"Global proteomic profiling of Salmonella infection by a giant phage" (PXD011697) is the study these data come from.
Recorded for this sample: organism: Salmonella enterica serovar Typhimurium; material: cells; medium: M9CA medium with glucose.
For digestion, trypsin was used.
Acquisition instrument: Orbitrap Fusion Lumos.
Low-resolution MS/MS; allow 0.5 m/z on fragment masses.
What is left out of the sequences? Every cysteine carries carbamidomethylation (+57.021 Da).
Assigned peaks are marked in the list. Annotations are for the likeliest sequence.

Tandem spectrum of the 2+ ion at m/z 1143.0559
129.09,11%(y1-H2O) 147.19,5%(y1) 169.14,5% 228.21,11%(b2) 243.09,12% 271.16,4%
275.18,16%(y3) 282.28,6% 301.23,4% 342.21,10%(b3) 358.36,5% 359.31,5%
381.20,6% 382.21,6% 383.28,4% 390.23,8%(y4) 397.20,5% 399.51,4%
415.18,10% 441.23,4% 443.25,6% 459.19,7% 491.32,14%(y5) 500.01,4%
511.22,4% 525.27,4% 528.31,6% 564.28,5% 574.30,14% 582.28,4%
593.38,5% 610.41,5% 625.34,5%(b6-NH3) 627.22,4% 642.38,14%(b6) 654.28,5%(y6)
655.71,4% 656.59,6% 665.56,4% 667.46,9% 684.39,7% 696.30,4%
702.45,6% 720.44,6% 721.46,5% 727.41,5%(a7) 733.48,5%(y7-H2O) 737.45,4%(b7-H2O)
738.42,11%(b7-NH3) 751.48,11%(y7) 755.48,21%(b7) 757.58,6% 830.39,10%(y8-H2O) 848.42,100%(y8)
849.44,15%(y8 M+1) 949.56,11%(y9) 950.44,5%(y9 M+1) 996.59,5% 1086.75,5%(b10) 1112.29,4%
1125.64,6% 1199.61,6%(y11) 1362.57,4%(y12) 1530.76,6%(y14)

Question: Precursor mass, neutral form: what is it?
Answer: Neutral mass = 2 × (m/z − 1.00728) = 2284.097 Da.

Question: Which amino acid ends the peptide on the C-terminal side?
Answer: Lysine, written K.

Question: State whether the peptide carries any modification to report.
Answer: No, none to report.

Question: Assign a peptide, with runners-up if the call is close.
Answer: {"VKNQGDLPAYSYTPPYTDGAK": "firm"}

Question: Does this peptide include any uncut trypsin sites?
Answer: 1, located after K2.

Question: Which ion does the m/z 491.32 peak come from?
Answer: You are looking at y5 at m/z 491.32, which corresponds to the last 5 residues (TDGAK), charge 1+.

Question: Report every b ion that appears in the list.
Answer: b2, b3, b6, b7 and b10.

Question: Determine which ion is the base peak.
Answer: The m/z 848.42 peak is y8, meaning the last 8 residues (PPYTDGAK), charge 1+.